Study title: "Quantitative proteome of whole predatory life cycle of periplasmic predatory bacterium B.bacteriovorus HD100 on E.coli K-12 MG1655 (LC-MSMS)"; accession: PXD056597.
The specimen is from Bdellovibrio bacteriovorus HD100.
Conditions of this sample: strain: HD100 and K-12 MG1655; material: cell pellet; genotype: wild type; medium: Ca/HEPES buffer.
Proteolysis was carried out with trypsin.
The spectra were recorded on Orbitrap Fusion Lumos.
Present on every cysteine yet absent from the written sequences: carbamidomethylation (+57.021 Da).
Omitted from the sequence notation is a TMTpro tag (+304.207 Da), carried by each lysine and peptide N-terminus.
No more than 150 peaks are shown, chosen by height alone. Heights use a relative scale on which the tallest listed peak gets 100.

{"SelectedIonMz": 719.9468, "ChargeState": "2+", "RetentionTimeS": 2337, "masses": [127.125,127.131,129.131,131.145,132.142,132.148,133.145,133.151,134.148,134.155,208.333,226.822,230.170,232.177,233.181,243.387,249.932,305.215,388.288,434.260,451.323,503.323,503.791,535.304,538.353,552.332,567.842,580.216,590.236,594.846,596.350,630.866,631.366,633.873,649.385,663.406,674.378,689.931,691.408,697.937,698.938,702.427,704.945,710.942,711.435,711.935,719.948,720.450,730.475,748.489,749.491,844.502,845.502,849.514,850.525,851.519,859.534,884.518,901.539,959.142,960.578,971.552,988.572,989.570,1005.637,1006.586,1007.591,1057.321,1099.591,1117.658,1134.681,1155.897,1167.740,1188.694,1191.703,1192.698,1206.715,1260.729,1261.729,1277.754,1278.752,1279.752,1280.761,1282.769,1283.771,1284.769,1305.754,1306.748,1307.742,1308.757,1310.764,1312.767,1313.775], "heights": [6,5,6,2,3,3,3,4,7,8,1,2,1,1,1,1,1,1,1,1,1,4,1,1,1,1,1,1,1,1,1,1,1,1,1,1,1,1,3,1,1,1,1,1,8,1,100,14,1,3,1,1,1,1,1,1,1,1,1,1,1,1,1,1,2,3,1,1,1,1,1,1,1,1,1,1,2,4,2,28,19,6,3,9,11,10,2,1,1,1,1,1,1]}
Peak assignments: y1+ = 451.323 | y2+ = 538.353 | y4+ = 748.489 | y6+ = 1005.637 | y6++ = 503.323 | b1+ = 434.260 | b2+ = 535.304 | b3+ = 691.408 | b5+ = 901.539 | b6+ = 988.572 | y4-H2O+ = 730.475 | b3-NH3+ = 674.378 | b5-NH3+ = 884.518 | b6-NH3+ = 971.552 | a3+ = 663.406 | a6+ = 960.578 | parent-H2O++ = 710.942 | parent-NH3++ = 711.435 | parent++ = 719.948 | whole tag = 305.215 | reporter = 127.125 | reporter = 127.131 | reporter = 129.131 | reporter = 131.145 | reporter = 132.142 | reporter = 132.148 | reporter = 133.145 | reporter = 133.151 | reporter = 134.148 | reporter = 134.155 | parent-NH3++ isotope = 711.935 | parent++ isotope = 720.450 | y4+ isotope = 749.491 | b6+ isotope = 989.570
Assignment: ETRPLSK
Match confidence: 0.98
Modifications: only the fixed ones
Chemical formula: C51[13C]14H113N13[15N]4O18
Mass error: -0.7 ppm
Explained intensity: 62%
Backbone bonds with an ion: 5 of 6
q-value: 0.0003
Protein: Small ribosomal subunit protein uS17 (rpsQ, Q6MJ23)
Residues: 68-74
Neutral mass: 1437.879 Da